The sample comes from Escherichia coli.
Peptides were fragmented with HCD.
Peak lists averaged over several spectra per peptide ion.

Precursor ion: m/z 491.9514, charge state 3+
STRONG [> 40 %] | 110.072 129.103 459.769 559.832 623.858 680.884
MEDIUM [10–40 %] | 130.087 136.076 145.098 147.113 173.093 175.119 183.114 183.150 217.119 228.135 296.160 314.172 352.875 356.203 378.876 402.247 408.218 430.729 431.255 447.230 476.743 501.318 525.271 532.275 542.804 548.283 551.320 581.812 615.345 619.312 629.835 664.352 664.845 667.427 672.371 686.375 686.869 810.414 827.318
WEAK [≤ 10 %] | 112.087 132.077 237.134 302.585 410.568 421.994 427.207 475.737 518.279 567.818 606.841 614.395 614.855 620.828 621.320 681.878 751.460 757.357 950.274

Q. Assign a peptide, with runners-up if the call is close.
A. LNQPNRHIVLNR, probability 99%

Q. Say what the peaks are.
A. imm. H = 110.07, imm. R-17 = 112.09, y1 = 175.12, b2 = 228.14, y3 = 402.25, b7^2 = 430.73, y4 = 501.32, y9-17^2 = 551.32, y9^2 = 559.83, y5 = 614.40, y10-17^2 = 615.35, y10^2 = 623.86, y11-17^2 = 672.37, y11^2 = 680.88, y6 = 751.46

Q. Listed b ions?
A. b2 and b7.

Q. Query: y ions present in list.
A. y1, y3, y4, y5, y6, y9, y10 and y11.

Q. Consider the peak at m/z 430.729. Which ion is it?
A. The peak at m/z 430.729 is the ion b7^2, which here means the first 7 residues (LNQPNRH), charge 2+.